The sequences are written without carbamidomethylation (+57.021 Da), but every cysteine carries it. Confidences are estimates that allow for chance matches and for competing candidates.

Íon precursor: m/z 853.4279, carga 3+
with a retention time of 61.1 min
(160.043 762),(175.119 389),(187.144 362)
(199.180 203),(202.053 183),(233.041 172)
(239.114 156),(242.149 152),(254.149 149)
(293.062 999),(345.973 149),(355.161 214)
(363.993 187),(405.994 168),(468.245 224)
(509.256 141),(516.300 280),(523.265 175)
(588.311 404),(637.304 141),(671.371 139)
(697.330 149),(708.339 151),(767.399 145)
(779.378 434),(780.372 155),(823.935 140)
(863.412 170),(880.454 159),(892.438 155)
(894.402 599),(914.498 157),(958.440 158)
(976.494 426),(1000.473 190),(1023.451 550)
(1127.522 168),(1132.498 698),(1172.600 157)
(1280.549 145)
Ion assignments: [(175.119, "y1 +R"), (523.265, "y4 +NYA"), (637.304, "y5 +N"), (708.339, "y6 +A"), (779.378, "y7 +A"), (894.402, "y8 +D"), (1023.451, "y9 +E"), (892.438, "b7-NH3"), (823.935, "b14-H2O++"), (355.161, "int(PEQ)"), (468.245, "int(PEQL)")]
Candidates: {"(ac)-RSLFHPEQLLSGKEDAANNYAR": 0.90}
Modifications: acetylation on the N-terminus; Chemical formula: C111H172N34O36; Theoretical neutral mass: 2557.2673 Da; Bond coverage: 7 of 21; Stretches of unproven order: R1-K13, N19-A21

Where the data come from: Sample organism: Homo sapiens. Sample conditions: strain: A431; material: epidermoid carcinoma cells. The experiment used HCD for fragmentation.